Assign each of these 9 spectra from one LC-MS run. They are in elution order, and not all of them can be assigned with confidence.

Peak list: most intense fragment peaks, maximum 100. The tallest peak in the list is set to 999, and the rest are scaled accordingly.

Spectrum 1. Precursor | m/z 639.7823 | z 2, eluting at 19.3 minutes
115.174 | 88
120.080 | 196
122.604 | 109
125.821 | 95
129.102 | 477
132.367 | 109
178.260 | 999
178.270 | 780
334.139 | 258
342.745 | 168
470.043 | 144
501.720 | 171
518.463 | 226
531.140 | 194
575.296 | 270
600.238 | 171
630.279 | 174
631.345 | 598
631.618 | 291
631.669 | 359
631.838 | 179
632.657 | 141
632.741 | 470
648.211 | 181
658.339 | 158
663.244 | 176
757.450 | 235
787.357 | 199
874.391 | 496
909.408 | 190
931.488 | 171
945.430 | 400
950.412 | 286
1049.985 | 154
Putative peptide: DAFASTSEGHEK (90%)
Modifications: none
Matched intensity: 22%
Backbone bonds with an ion: 3 of 11
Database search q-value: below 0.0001
Order not shown by the fragments: D1-F3, T6-K12
Peak identities:
120.08 → Imm-F
129.10 → y1-H2O
334.14 → b3
787.36 → y7
874.39 → y8
945.43 → y9

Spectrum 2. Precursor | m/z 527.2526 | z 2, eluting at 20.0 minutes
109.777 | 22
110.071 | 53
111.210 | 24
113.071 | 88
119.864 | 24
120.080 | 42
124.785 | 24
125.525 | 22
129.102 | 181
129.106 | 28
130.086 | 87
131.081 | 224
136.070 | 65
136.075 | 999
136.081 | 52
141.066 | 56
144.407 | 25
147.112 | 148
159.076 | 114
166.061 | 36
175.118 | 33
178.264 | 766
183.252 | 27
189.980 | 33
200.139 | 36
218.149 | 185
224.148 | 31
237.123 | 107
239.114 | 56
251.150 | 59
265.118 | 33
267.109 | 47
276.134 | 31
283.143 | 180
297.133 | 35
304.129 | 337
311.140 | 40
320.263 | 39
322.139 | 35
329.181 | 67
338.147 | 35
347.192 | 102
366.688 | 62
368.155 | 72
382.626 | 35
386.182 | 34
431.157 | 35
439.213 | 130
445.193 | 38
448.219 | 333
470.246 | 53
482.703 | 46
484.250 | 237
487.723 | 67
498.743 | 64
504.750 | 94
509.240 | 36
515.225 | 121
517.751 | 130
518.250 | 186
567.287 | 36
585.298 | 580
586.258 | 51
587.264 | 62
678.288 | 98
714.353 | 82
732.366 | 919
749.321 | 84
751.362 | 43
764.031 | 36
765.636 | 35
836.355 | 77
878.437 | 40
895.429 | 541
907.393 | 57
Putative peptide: GTYFTHEAK (99%)
Modifications: none
Matched intensity: 74%
Backbone bonds with an ion: 8 of 8
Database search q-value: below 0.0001
Order not shown by the fragments: none
Peak identities:
110.07 → Imm-H
120.08 → Imm-F
129.10 → y1-H2O
130.09 → y1-NH3
131.08 → a2
136.08 → Imm-Y
141.07 → b2-H2O
147.11 → y1
159.08 → b2
200.14 → y2-H2O
218.15 → y2
237.12 → int TY-CO
239.11 → int TH
265.12 → int TY
267.11 → int HE
283.14 → int YF-CO
304.13 → b3-H2O
311.14 → int YF
322.14 → b3
329.18 → y3-H2O
338.15 → int HEA
347.19 → y3
366.69 → y6++
368.16 → int THE
386.18 → int FTH
439.21 → y7-H2O++
445.19 → b8-H2O++
448.22 → y7++
484.25 → y4
498.74 → y8++
515.23 → int FTHE
518.25 → precursor-H2O++
567.29 → y5-H2O
585.30 → y5
714.35 → y6-H2O
732.37 → y6
836.36 → b7
895.43 → y7
907.39 → b8

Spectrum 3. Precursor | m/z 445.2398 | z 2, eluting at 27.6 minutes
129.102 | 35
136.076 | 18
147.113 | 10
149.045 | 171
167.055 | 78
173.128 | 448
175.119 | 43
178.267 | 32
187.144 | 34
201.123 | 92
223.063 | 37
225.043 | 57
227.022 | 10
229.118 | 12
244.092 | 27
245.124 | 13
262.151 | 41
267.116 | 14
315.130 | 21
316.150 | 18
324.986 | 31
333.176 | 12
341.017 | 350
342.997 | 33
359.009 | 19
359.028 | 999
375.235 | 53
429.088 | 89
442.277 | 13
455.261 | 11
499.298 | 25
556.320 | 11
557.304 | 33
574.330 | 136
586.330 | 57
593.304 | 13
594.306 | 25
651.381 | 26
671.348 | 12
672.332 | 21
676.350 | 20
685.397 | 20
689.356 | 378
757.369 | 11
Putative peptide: SLDQAISR (99%)
Modifications: none
Matched intensity: 37%
Backbone bonds with an ion: 5 of 7
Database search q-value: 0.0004
Order not shown by the fragments: S1-L2, Q4-A5
Peak identities:
173.13 → a2
175.12 → y1
201.12 → b2
245.12 → y2-NH3
262.15 → y2
315.13 → int DQA
316.15 → b3
375.24 → y3
556.32 → y5-H2O
557.30 → y5-NH3
574.33 → y5
671.35 → y6-H2O
672.33 → y6-NH3
689.36 → y6
Another precursor seems to contribute: AKPSAPVVSGPAVR (3+, m/z 445.93): y4 442.28, b5 455.26, y5 499.30, y6 586.33, b7 651.38, y7 685.40

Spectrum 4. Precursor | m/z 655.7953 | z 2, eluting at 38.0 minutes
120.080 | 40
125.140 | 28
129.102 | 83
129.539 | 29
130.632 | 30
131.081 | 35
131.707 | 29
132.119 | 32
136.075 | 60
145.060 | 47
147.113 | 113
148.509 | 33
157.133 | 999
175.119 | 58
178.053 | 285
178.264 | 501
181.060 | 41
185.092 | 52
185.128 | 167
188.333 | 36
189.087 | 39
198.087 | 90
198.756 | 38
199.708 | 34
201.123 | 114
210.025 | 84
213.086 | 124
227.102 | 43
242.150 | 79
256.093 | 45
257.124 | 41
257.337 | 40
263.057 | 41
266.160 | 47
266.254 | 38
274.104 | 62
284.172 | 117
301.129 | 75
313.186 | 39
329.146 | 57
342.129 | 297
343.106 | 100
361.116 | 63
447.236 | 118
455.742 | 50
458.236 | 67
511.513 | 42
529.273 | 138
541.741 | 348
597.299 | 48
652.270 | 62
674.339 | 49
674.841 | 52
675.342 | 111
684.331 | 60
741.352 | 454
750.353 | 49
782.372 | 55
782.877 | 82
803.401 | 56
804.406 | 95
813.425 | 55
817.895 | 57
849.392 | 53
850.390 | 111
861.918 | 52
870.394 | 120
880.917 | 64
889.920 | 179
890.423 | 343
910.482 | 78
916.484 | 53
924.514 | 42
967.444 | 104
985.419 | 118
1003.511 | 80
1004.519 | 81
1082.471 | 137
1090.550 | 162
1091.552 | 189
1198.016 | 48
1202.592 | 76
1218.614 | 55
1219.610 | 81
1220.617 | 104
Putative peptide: DLPDEPDAPADR (99%)
Modifications: none
Matched intensity: 18%
Backbone bonds with an ion: 7 of 11
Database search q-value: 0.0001
Order not shown by the fragments: D1-L2, P6-D7, P9-D11
Peak identities:
175.12 → y1
201.12 → a2
458.24 → y4
529.27 → y5
541.74 → y10++
741.35 → y7
870.39 → y8
985.42 → y9
1082.47 → y10
Another precursor seems to contribute: AIGSASEGAQSSLQEVYHK (3+, m/z 654.66): y1 147.11, b2 185.13, b3 242.15, y2 284.17, y3 447.24, y5 675.34, y6 803.40, y7 916.48, y9 1090.55, y10 1218.61

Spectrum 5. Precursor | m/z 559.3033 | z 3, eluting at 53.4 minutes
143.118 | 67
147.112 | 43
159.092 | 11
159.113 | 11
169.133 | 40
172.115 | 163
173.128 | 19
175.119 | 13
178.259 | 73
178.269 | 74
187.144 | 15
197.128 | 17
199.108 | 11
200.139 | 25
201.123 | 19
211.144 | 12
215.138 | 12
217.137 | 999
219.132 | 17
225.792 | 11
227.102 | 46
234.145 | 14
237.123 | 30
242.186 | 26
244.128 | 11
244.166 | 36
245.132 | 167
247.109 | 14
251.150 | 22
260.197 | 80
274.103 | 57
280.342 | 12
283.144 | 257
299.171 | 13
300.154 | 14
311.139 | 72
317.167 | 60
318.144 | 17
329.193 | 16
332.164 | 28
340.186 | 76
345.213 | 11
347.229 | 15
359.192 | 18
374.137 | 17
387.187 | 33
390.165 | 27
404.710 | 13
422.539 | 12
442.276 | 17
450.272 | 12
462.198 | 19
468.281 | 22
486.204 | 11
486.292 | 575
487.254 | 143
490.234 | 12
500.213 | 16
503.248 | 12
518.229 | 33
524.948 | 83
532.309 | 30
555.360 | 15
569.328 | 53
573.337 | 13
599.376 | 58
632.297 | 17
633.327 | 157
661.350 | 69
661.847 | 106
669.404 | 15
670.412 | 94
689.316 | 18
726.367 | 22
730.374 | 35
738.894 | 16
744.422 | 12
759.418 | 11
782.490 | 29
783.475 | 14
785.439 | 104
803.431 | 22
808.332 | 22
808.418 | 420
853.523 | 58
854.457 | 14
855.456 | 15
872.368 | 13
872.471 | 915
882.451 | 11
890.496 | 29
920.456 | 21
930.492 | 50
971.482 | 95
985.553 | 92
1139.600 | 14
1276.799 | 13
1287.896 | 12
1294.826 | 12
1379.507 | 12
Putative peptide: LKPEYLEGLPEM(+15.99)LK (90%)
Modifications: oxidation on M12
Matched intensity: 8%
Backbone bonds with an ion: 8 of 13
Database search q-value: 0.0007
Order not shown by the fragments: L1-K2, P3-E4, Y5-L6, P10-M12
Peak identities:
147.11 → y1
242.19 → b2
260.20 → y2
317.17 → y5++
450.27 → b4-H2O
468.28 → b4
569.33 → y5-CH4SO
633.33 → y5
744.42 → b6
803.43 → y7
855.46 → b7-H2O
930.49 → b8
Another precursor seems to contribute: MISDAIPELK (2+, m/z 558.80): b2 245.13, b3 332.16, y4 486.29, b5 518.23, y5 599.38, y6 670.41, y7 785.44, y8 872.47, y9 985.55

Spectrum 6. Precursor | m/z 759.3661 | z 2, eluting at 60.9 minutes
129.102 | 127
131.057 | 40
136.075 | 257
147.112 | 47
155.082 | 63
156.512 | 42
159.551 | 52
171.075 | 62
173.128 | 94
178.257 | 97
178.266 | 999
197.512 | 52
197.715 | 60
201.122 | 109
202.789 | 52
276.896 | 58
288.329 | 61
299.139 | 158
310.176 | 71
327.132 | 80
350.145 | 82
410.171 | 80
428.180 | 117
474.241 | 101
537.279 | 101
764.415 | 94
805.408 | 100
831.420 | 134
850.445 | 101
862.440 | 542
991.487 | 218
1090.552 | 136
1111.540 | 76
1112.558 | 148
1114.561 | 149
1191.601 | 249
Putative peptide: YYTVEPLDFGGTR (90%)
Modifications: none
Matched intensity: 39%
Backbone bonds with an ion: 5 of 12
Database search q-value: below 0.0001
Order not shown by the fragments: P6-D8, F9-R13
Peak identities:
136.08 → Imm-Y
299.14 → a2
327.13 → b2
410.17 → b3-H2O
428.18 → b3
537.28 → y5
862.44 → y8
991.49 → y9
1090.55 → y10
1191.60 → y11

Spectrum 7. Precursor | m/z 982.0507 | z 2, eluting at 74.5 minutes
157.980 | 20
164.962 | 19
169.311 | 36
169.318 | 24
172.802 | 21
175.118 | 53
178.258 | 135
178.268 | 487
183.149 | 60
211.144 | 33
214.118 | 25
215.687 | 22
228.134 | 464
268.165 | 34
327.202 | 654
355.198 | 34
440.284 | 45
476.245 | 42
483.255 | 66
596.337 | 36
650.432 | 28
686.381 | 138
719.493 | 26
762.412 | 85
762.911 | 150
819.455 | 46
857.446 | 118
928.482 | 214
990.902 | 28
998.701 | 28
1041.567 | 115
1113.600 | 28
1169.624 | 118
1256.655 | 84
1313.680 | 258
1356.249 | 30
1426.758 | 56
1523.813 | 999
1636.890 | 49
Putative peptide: INVLPLGSGAIAGNPLSVDR (99%)
Modifications: none
Matched intensity: 79%
Backbone bonds with an ion: 13 of 19
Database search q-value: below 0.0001
Order not shown by the fragments: I1-N2, G9-A10, G13-N14, P15-L16, S17-D19
Peak identities:
175.12 → y1
183.15 → int LP-CO
211.14 → int LP
214.12 → int NV
228.13 → b2
268.17 → int PLG
327.20 → b3
355.20 → int PLGS
440.28 → b4
476.25 → y4
483.26 → int PLGSGA
686.38 → y6
762.41 → y16++
762.91 → y16++ isotope
857.45 → y8
928.48 → y9
1041.57 → y10
1169.62 → y12
1256.66 → y13
1313.68 → y14
1426.76 → y15
1523.81 → y16
1636.89 → y17

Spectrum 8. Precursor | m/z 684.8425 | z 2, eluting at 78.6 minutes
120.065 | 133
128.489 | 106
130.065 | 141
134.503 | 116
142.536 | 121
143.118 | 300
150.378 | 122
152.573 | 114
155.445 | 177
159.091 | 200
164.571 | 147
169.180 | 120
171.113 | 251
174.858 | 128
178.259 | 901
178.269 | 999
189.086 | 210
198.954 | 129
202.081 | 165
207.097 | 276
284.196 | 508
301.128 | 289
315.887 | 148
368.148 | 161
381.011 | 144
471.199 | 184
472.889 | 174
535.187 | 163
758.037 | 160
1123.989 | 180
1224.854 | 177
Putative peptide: GLLFGTTATWNST (90%)
Modifications: none
Matched intensity: 26%
Backbone bonds with an ion: 4 of 12
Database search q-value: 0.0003
Order not shown by the fragments: G1-L2, F4-N11
Peak identities:
120.07 → y1
143.12 → a2
159.09 → Imm-W
171.11 → b2
189.09 → y2-H2O
207.10 → y2
284.20 → b3

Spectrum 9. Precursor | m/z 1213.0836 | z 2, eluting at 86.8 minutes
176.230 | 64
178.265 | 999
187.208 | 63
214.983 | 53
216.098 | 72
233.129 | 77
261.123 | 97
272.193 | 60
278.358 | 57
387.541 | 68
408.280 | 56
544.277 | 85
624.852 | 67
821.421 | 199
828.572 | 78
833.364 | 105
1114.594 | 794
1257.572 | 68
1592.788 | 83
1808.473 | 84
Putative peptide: SQEDPYLSIYDPPVPDFAIMK (60%); else something unlisted (40%)
Peak identities:
216.10 → b2
261.12 → y2-NH3
544.28 → int PDFAI
821.42 → y7
833.36 → b7
1114.59 → y10
1592.79 → y14

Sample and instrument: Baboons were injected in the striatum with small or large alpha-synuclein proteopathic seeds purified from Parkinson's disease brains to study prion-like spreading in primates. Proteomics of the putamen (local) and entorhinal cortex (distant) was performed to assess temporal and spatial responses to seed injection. Conditions of this sample: organism: Papio (baboon). The sample was digested using trypsin. Instrument: Orbitrap Fusion Lumos, HCD.